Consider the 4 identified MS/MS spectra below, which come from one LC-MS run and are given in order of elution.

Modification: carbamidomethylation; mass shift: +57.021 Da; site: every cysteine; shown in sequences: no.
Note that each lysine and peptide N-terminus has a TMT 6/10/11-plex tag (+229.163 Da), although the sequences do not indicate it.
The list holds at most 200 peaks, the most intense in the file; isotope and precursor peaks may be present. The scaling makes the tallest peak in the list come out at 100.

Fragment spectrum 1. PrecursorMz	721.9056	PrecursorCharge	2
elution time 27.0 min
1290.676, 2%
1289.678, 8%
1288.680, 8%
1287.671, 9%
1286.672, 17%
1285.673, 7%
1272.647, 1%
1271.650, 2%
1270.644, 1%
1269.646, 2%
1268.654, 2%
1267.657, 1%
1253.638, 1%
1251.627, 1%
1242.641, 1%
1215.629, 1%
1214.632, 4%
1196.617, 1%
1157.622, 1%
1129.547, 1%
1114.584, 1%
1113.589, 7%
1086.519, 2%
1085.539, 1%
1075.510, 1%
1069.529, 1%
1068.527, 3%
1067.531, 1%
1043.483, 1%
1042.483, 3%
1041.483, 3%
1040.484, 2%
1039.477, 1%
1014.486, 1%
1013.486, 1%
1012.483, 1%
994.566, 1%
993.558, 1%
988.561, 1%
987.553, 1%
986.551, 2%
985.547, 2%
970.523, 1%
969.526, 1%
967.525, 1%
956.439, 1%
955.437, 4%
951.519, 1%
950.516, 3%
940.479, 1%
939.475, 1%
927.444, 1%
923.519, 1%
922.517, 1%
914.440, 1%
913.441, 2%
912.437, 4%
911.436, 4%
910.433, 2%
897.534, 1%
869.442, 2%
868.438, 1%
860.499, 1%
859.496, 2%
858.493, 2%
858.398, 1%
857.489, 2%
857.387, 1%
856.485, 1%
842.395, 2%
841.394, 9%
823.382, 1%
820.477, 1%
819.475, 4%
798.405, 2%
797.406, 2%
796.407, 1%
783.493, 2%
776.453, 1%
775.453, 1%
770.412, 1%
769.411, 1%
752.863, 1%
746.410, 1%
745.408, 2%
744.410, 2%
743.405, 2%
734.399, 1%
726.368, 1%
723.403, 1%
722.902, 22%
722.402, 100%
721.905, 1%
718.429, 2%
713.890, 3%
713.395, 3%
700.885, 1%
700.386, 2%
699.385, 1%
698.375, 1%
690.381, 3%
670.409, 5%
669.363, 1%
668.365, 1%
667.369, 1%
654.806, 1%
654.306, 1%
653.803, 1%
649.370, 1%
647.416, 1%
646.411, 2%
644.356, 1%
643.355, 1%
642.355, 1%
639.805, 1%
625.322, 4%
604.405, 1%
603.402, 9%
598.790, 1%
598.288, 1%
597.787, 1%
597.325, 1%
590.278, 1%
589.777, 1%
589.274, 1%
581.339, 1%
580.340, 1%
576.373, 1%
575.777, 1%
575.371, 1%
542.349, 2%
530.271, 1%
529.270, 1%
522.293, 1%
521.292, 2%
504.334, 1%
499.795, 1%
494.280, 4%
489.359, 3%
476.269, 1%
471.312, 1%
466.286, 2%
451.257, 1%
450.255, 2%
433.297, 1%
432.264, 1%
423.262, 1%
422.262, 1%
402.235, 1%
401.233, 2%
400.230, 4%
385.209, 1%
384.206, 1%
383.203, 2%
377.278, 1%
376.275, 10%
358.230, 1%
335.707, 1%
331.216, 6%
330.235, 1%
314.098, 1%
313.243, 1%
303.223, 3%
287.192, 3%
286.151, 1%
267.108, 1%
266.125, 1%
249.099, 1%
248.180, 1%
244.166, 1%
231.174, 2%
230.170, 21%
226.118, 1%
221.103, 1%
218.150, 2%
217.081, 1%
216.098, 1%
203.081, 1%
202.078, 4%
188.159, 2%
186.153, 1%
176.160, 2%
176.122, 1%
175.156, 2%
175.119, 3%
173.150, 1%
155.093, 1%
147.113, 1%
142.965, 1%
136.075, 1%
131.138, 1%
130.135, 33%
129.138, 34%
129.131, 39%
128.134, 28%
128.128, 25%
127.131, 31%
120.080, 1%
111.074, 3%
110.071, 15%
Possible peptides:
1) GYAFEAAQK, probability 90%
Monoisotopic mass: 1441.7971 Da
Error: -0.3 ppm
Protein match: N-acetyltransferase (EU348_18915, A0A411DS09)
Observed mass: 1441.797 Da
Ions assigned:
m/z 120.080: immonium F
m/z 127.131: reporter ion
m/z 128.128: reporter ion
m/z 128.134: reporter ion
m/z 129.131: reporter ion
m/z 129.138: reporter ion
m/z 130.135: reporter ion
m/z 131.138: reporter ion
m/z 136.075: immonium Y
m/z 230.170: tag ion
m/z 231.174: tag ion iso1
m/z 287.192: b1
m/z 376.275: y1
m/z 377.278: y1 iso1
m/z 422.262: a2
m/z 423.262: a2 iso1
m/z 450.255: b2
m/z 451.257: b2 iso1
m/z 504.334: y2
m/z 521.292: b3
m/z 522.293: b3 iso1
m/z 575.371: y3
m/z 576.373: y3 iso1
m/z 646.411: y4
m/z 647.416: y4 iso1
m/z 668.365: b4
m/z 713.395: parent-NH3 2+
m/z 721.905: parent 2+
m/z 769.411: a5
m/z 770.412: a5 iso1
m/z 775.453: y5
m/z 776.453: y5 iso1
m/z 797.406: b5
m/z 868.438: b6
m/z 922.517: y6
m/z 939.475: b7
m/z 993.558: y7
m/z 1067.531: b8

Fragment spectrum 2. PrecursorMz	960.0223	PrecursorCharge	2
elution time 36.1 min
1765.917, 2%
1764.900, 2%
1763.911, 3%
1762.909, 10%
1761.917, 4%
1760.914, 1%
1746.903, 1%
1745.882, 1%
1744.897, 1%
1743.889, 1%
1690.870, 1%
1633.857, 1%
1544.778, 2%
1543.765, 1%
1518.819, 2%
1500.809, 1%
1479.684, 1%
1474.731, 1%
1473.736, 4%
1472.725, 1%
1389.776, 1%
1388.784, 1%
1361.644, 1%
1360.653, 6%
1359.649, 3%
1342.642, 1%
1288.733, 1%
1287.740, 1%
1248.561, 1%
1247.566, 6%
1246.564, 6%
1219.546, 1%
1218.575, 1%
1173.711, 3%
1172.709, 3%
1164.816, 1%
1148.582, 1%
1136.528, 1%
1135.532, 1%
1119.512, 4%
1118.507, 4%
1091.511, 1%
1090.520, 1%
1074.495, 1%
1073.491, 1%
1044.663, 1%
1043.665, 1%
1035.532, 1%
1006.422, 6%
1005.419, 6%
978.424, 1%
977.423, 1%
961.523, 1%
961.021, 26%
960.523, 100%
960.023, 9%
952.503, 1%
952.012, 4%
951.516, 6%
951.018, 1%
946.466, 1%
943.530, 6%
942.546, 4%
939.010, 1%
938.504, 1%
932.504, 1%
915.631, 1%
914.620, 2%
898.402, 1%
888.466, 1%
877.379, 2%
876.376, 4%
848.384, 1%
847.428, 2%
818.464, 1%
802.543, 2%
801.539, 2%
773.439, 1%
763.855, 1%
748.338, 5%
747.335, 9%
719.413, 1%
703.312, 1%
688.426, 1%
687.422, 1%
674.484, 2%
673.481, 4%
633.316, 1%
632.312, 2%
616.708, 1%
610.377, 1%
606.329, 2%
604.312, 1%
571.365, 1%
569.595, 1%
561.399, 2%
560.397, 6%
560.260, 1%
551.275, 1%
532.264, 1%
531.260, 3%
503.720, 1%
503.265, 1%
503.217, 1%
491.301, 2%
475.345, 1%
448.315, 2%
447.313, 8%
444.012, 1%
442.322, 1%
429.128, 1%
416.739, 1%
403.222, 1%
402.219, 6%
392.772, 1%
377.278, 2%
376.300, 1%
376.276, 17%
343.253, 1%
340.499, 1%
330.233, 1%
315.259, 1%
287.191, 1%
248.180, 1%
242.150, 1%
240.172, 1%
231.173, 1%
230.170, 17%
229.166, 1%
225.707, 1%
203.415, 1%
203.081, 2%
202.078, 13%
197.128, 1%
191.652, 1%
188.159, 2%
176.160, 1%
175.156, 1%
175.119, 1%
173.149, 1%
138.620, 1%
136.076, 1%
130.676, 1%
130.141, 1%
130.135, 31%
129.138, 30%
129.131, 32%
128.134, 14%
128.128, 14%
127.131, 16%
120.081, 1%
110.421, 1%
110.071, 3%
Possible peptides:
1) GDETDEELQLLAK, probability 99%
Monoisotopic mass: 1918.0301 Da
Error: -0.0 ppm
Protein match: Acyl-CoA reductase (EG352_01625, A0AAD0YQN5)
Observed mass: 1918.030 Da
Ions assigned:
m/z 127.131: reporter ion
m/z 128.128: reporter ion
m/z 128.134: reporter ion
m/z 129.131: reporter ion
m/z 129.138: reporter ion
m/z 130.135: reporter ion
m/z 130.141: reporter ion
m/z 230.170: tag ion
m/z 231.173: tag ion iso1
m/z 242.150: internal LQ
m/z 287.191: b1
m/z 376.276: y1
m/z 377.278: y1 iso1
m/z 402.219: b2
m/z 403.222: b2 iso1
m/z 447.313: y2
m/z 448.315: y2 iso1
m/z 503.265: a3
m/z 531.260: b3
m/z 532.264: b3 iso1
m/z 560.397: y3
m/z 561.399: y3 iso1
m/z 604.312: a4
m/z 632.312: b4
m/z 633.316: b4 iso1
m/z 673.481: y4
m/z 674.484: y4 iso1
m/z 747.335: b5
m/z 748.338: b5 iso1
m/z 801.539: y5
m/z 802.543: y5 iso1
m/z 848.384: a6
m/z 876.376: b6
m/z 877.379: b6 iso1
m/z 914.620: y6
m/z 915.631: y6 iso1
m/z 951.018: parent-H2O 2+
m/z 951.516: parent-NH3 2+
m/z 952.012: parent-NH3 2+ iso1
m/z 960.023: parent 2+
m/z 977.423: a7
m/z 978.424: a7 iso1
m/z 1005.419: b7
m/z 1006.422: b7 iso1
m/z 1043.665: y7
m/z 1044.663: y7 iso1
m/z 1118.507: b8
m/z 1119.512: b8 iso1
m/z 1172.709: y8
m/z 1173.711: y8 iso1
m/z 1218.575: a9
m/z 1246.564: b9
m/z 1247.566: b9 iso1
m/z 1248.561: b9 iso2
m/z 1287.740: y9
m/z 1359.649: b10
m/z 1388.784: y10
m/z 1472.725: b11
m/z 1500.809: y11-NH3
m/z 1543.765: b12

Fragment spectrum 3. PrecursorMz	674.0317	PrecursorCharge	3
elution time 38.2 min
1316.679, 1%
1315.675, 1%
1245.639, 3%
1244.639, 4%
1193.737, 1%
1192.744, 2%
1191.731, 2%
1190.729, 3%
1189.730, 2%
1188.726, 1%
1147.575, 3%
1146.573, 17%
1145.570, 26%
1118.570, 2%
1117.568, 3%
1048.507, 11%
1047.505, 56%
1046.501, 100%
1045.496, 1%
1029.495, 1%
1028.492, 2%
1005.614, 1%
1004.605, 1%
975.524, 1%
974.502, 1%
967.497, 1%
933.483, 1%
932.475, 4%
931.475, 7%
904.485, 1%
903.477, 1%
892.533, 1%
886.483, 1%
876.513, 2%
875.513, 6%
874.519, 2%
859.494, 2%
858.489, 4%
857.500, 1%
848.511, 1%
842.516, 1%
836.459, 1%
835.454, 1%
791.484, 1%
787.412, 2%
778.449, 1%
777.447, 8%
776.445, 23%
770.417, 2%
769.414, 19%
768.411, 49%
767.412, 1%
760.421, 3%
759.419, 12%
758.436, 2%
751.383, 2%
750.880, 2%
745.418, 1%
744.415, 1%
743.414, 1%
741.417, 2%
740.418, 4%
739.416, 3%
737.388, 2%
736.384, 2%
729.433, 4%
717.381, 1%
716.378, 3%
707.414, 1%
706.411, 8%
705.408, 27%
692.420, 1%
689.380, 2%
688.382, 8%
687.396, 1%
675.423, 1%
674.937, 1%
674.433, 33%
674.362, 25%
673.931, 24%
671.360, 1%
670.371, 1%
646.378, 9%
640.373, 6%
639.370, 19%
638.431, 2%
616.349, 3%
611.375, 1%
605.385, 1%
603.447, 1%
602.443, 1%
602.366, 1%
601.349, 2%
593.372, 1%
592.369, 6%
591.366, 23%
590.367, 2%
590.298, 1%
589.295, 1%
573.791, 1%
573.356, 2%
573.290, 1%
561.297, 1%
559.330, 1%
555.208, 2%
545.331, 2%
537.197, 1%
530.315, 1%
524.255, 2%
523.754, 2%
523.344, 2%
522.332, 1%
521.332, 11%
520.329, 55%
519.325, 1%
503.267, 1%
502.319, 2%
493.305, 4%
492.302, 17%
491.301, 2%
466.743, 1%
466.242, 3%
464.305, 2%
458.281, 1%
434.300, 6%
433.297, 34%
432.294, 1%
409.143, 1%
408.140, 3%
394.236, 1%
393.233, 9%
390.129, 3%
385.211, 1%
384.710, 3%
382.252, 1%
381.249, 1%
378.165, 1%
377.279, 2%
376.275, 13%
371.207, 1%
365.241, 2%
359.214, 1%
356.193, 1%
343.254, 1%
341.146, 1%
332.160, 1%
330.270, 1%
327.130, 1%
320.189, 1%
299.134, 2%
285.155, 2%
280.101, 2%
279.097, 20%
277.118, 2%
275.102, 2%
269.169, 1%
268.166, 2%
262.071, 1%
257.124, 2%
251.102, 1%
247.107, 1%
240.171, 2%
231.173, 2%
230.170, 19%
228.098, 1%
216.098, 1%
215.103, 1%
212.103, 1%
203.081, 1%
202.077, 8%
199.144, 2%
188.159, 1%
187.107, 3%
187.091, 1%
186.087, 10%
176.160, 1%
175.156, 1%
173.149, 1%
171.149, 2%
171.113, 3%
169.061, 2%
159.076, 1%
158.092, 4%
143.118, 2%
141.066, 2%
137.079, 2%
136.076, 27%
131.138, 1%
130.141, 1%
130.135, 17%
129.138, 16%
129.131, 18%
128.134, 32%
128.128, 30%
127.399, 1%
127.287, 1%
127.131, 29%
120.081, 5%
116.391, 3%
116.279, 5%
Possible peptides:
1) YVFEYDVVANASGK, probability 99%
Monoisotopic mass: 2019.0719 Da
Error: +0.7 ppm
Observed mass: 2019.073 Da
Ions assigned:
m/z 120.081: immonium F
m/z 127.131: reporter ion
m/z 128.128: reporter ion
m/z 128.134: reporter ion
m/z 129.131: reporter ion
m/z 129.138: reporter ion
m/z 130.135: reporter ion
m/z 130.141: reporter ion
m/z 131.138: reporter ion
m/z 136.076: immonium Y
m/z 137.079: immonium Y iso1
m/z 141.066: internal AS-H2O
m/z 143.118: internal VA-CO
m/z 158.092: internal AN-CO
m/z 159.076: internal AS
m/z 171.113: internal VA
m/z 171.149: internal VV-CO
m/z 186.087: internal AN
m/z 187.091: internal AN iso1
m/z 187.107: internal DV-CO
m/z 199.144: internal VV
m/z 215.103: internal DV
m/z 216.098: internal ASG
m/z 230.170: tag ion
m/z 231.173: tag ion iso1
m/z 251.102: internal YD-CO
m/z 257.124: internal ANA
m/z 277.118: internal FE
m/z 279.097: internal YD
m/z 280.101: internal YD iso1
m/z 285.155: internal VAN
m/z 356.193: internal VANA
m/z 365.241: a1
m/z 376.275: y1
m/z 377.279: y1 iso1
m/z 378.165: internal YDV
m/z 385.211: internal DVVA
m/z 390.129: internal EYD-H2O
m/z 393.233: b1
m/z 394.236: b1 iso1
m/z 408.140: internal EYD
m/z 409.143: internal EYD iso1
m/z 433.297: y2
m/z 434.300: y2 iso1
m/z 464.305: a2
m/z 492.302: b2
m/z 493.305: b2 iso1
m/z 502.319: y3-H2O
m/z 520.329: y3
m/z 521.332: y3 iso1
m/z 522.332: y3 iso2
m/z 555.208: internal FEYD
m/z 573.356: y4-H2O
m/z 591.366: y4
m/z 592.369: y4 iso1
m/z 593.372: y4 iso2
m/z 611.375: a3
m/z 639.370: b3
m/z 640.373: b3 iso1
m/z 687.396: y5-H2O
m/z 688.382: y5-NH3
m/z 689.380: y5-NH3 iso1
m/z 705.408: y5
m/z 706.411: y5 iso1
m/z 707.414: y5 iso2
m/z 740.418: a4
m/z 741.417: a4 iso1
m/z 758.436: y6-H2O
m/z 759.419: y6-NH3
m/z 760.421: y6-NH3 iso1
m/z 768.411: b4
m/z 769.414: b4 iso1
m/z 770.417: b4 iso2
m/z 776.445: y6
m/z 777.447: y6 iso1
m/z 778.449: y6 iso2
m/z 857.500: y7-H2O
m/z 858.489: y7-NH3
m/z 859.494: y7-NH3 iso1
m/z 875.513: y7
m/z 876.513: y7 iso1
m/z 903.477: a5
m/z 904.485: a5 iso1
m/z 931.475: b5
m/z 932.475: b5 iso1
m/z 933.483: b5 iso2
m/z 1028.492: b6-H2O
m/z 1029.495: b6-H2O iso1
m/z 1046.501: b6
m/z 1047.505: b6 iso1
m/z 1048.507: b6 iso2
m/z 1145.570: b7
m/z 1146.573: b7 iso1
m/z 1147.575: b7 iso2
m/z 1244.639: b8
m/z 1245.639: b8 iso1
m/z 1315.675: b9
m/z 1316.679: b9 iso1

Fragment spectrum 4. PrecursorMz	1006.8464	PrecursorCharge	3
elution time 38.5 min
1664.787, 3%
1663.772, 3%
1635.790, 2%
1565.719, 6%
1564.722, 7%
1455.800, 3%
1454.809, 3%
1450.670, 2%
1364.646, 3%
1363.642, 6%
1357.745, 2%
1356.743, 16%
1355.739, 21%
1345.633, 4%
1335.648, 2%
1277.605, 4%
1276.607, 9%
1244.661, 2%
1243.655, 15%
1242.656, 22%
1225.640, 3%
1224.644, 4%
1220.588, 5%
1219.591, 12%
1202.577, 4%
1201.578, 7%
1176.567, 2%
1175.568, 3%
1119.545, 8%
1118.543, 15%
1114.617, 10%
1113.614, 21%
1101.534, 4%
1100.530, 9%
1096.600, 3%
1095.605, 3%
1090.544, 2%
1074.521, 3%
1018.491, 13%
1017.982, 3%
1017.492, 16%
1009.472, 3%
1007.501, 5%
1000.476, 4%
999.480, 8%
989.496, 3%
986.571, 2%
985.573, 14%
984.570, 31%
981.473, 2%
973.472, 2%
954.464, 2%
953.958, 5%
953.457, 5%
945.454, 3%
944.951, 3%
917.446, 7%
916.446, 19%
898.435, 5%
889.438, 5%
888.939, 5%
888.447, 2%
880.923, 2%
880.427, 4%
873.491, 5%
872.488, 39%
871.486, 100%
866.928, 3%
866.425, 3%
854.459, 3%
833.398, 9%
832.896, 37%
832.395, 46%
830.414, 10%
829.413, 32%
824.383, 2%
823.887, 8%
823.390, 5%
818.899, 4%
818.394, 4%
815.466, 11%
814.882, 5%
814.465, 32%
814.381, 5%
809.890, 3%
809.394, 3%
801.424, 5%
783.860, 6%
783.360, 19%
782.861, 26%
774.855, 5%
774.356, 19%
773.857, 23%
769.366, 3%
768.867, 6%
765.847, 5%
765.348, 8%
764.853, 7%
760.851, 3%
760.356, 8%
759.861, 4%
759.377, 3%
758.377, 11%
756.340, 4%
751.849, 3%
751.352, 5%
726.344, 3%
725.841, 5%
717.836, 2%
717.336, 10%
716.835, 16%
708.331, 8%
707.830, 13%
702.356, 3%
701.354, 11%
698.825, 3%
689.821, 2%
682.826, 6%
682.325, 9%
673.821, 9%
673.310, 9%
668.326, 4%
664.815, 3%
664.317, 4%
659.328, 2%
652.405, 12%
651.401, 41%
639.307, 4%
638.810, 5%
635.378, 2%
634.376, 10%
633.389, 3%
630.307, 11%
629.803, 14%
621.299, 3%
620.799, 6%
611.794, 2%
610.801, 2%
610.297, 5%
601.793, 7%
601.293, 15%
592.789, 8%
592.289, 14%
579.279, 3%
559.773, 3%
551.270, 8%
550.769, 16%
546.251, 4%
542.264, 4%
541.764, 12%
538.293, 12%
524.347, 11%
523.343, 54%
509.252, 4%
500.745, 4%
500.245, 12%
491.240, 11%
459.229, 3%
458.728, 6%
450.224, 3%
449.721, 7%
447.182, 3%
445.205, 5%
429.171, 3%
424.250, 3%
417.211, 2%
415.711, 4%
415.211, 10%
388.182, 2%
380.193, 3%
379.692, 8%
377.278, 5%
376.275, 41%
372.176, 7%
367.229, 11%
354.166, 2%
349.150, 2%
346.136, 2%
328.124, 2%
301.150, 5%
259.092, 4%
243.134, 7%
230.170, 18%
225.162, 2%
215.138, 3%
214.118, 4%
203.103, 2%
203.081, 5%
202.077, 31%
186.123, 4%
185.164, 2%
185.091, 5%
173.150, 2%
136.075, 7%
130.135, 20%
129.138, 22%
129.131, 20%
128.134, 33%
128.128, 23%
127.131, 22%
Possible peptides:
1) HGNYGASTTTGSSNVLEELGYQFK, probability 99%
Monoisotopic mass: 3017.5136 Da
Error: +1.2 ppm
Protein match: Anthranilate phosphoribosyltransferase (trpD, A0AAD0YWZ3)
Observed mass: 3017.517 Da
Ions assigned:
m/z 127.131: reporter ion
m/z 128.128: reporter ion
m/z 128.134: reporter ion
m/z 129.131: reporter ion
m/z 129.138: reporter ion
m/z 130.135: reporter ion
m/z 136.075: immonium Y
m/z 185.091: internal TT-H2O
m/z 186.123: internal NV-CO
m/z 203.103: internal TT
m/z 214.118: internal NV
m/z 215.138: internal LE-CO
m/z 230.170: tag ion
m/z 243.134: internal LE
m/z 259.092: internal EE
m/z 301.150: internal SNV
m/z 346.136: internal GSSN
m/z 349.150: internal GYQ
m/z 354.166: internal LEE-H2O
m/z 367.229: b1
m/z 372.176: internal LEE
m/z 376.275: y1
m/z 377.278: y1 iso1
m/z 379.692: b5 2+
m/z 380.193: b5 2+ iso1
m/z 388.182: internal SSNV
m/z 415.211: b6 2+
m/z 415.711: b6 2+ iso1
m/z 424.250: b2
m/z 449.721: b7-H2O 2+
m/z 450.224: b7-H2O 2+ iso1
m/z 458.728: b7 2+
m/z 459.229: b7 2+ iso1
m/z 500.245: b8-H2O 2+
m/z 500.745: b8-H2O 2+ iso1
m/z 509.252: b8 2+
m/z 523.343: y2
m/z 524.347: y2 iso1
m/z 538.293: b3
m/z 550.769: b9-H2O 2+
m/z 551.270: b9-H2O 2+ iso1
m/z 559.773: b9 2+
m/z 601.293: b10-H2O 2+
m/z 601.793: b10-H2O 2+ iso1
m/z 610.297: b10 2+
m/z 610.801: b10 2+ iso1
m/z 629.803: b11-H2O 2+
m/z 630.307: b11-H2O 2+ iso1
m/z 633.389: y3-H2O
m/z 634.376: y3-NH3
m/z 635.378: y3-NH3 iso1
m/z 638.810: b11 2+
m/z 639.307: b11 2+ iso1
m/z 651.401: y3
m/z 652.405: y3 iso1
m/z 682.325: b12 2+
m/z 682.826: b12 2+ iso1
m/z 701.354: b4
m/z 702.356: b4 iso1
m/z 716.835: b13-H2O 2+
m/z 717.336: b13-H2O 2+ iso1
m/z 717.836: b13-H2O 2+ iso2
m/z 725.841: b13 2+
m/z 726.344: b13 2+ iso1
m/z 758.377: b5
m/z 759.377: b5 iso1
m/z 773.857: b14-H2O 2+
m/z 774.356: b14-H2O 2+ iso1
m/z 774.855: b14-H2O 2+ iso2
m/z 782.861: b14 2+
m/z 783.360: b14 2+ iso1
m/z 783.860: b14 2+ iso2
m/z 801.424: a6
m/z 814.465: y4
m/z 815.466: y4 iso1
m/z 823.390: b15-H2O 2+
m/z 823.887: b15-NH3 2+
m/z 824.383: b15-NH3 2+ iso1
m/z 829.413: b6
m/z 830.414: b6 iso1
m/z 832.395: b15 2+
m/z 832.896: b15 2+ iso1
m/z 833.398: b15 2+ iso2
m/z 854.459: y5-NH3
m/z 871.486: y5
m/z 872.488: y5 iso1
m/z 873.491: y5 iso2
m/z 880.427: b16-NH3 2+
m/z 880.923: b16-NH3 2+ iso1
m/z 888.447: a7
m/z 888.939: b16 2+
m/z 889.438: b16 2+ iso1
m/z 898.435: b7-H2O
m/z 916.446: b7
m/z 917.446: b7 iso1
m/z 944.951: b17-NH3 2+
m/z 945.454: b17-NH3 2+ iso1
m/z 953.457: b17 2+
m/z 953.958: b17 2+ iso1
m/z 954.464: b17 2+ iso2
m/z 984.570: y6
m/z 985.573: y6 iso1
m/z 986.571: y6 iso2
m/z 989.496: a8
m/z 999.480: b8-H2O
m/z 1000.476: b8-H2O iso1
m/z 1009.472: b18-NH3 2+
m/z 1017.492: b8
m/z 1018.491: b8 iso1
m/z 1074.521: b19 2+
m/z 1090.544: a9
m/z 1095.605: y7-H2O
m/z 1096.600: y7-H2O iso1
m/z 1100.530: b9-H2O
m/z 1101.534: b9-H2O iso1
m/z 1113.614: y7
m/z 1114.617: y7 iso1
m/z 1118.543: b9
m/z 1119.545: b9 iso1
m/z 1175.568: b21-H2O 2+
m/z 1201.578: b10-H2O
m/z 1202.577: b10-H2O iso1
m/z 1219.591: b10
m/z 1220.588: b10 iso1
m/z 1224.644: y8-H2O
m/z 1225.640: y8-H2O iso1
m/z 1242.656: y8
m/z 1243.655: y8 iso1
m/z 1244.661: y8 iso2
m/z 1276.607: b11
m/z 1277.605: b11 iso1
m/z 1335.648: a12
m/z 1345.633: b12-H2O
m/z 1355.739: y9
m/z 1356.743: y9 iso1
m/z 1357.745: y9 iso2
m/z 1363.642: b12
m/z 1364.646: b12 iso1
m/z 1450.670: b13
m/z 1454.809: y10
m/z 1455.800: y10 iso1
m/z 1564.722: b14
m/z 1565.719: b14 iso1
m/z 1635.790: a15
m/z 1663.772: b15
m/z 1664.787: b15 iso1

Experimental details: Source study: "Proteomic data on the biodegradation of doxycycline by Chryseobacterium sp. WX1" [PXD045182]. Taxonomy: Chryseobacterium sp. P567. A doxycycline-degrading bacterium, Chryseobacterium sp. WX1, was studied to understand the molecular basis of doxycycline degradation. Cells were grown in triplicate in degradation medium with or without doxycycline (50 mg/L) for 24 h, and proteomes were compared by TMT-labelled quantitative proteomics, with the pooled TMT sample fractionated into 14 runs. The enzyme used for digestion was trypsin. Tandem mass spectra were obtained on Orbitrap Exploris 480 by means of HCD fragmentation.